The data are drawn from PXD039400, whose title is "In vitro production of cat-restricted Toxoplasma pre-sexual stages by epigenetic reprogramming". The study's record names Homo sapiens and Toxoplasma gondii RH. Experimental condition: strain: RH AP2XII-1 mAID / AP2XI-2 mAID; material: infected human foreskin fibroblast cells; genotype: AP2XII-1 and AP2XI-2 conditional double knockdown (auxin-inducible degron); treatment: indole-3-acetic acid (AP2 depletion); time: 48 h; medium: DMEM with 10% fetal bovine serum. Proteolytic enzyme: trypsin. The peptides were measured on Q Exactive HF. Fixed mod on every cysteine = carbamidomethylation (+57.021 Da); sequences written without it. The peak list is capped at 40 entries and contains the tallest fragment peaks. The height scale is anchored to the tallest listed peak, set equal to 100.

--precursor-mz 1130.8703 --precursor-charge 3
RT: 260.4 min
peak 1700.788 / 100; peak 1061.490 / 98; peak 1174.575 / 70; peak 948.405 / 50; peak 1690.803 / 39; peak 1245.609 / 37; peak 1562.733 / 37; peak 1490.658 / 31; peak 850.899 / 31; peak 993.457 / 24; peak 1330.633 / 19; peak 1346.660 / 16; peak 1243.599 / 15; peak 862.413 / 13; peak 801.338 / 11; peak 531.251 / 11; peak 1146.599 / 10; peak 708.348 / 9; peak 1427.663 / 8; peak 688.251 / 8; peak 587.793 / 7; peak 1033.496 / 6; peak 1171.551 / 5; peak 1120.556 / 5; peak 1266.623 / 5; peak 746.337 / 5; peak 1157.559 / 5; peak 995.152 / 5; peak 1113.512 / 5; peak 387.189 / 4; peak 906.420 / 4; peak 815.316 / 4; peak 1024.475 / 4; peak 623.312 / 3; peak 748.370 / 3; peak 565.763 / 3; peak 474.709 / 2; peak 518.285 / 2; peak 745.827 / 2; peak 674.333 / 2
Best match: DADRDDLFLIATSEQPLCSLHMNETLEEK
Assignment confidence: near certain, 99%
Formula: C143H228N38O53S2
Monoisotopic mass: 3389.5755 Da
Mass error: +4.0 ppm
Cleavages seen: 17 of 28
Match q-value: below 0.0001
Source protein: serine--tRNA ligase (BN1205_000670, B6KHT7)
Residues: 258-286
Taxon: Toxoplasma gondii
Marked peaks:
peak 1700.788 / 100 (y14); peak 1061.490 / 98 (b9); peak 1174.575 / 70 (b10); peak 948.405 / 50 (b8); peak 1690.803 / 39 (b15); peak 1245.609 / 37 (b11); peak 1562.733 / 37 (b14); peak 1490.658 / 31 (y12); peak 850.899 / 31 (y14^2+); peak 993.457 / 24 (y8); peak 1330.633 / 19 (y11); peak 1346.660 / 16 (b12); peak 1243.599 / 15 (y10); peak 862.413 / 13 (y7); peak 801.338 / 11 (b7); peak 531.251 / 11 (b9^2+); peak 1146.599 / 10 (?); peak 708.348 / 9 (b13-H2O^2+); peak 1427.663 / 8 (?); peak 688.251 / 8 (b6); peak 587.793 / 7 (b10^2+); peak 1033.496 / 6 (a9); peak 1171.551 / 5 (?); peak 1120.556 / 5 (?); peak 1266.623 / 5 (?); peak 746.337 / 5 (?); peak 1157.559 / 5 (b10-NH3); peak 995.152 / 5 (?); peak 1113.512 / 5 (?); peak 387.189 / 4 (y3-H2O); peak 906.420 / 4 (y15-NH3^2+); peak 815.316 / 4 (?); peak 1024.475 / 4 (?); peak 623.312 / 3 (b11^2+); peak 748.370 / 3 (y6); peak 565.763 / 3 (y9^2+); peak 474.709 / 2 (b8^2+); peak 518.285 / 2 (y4); peak 745.827 / 2 (y12^2+); peak 674.333 / 2 (?)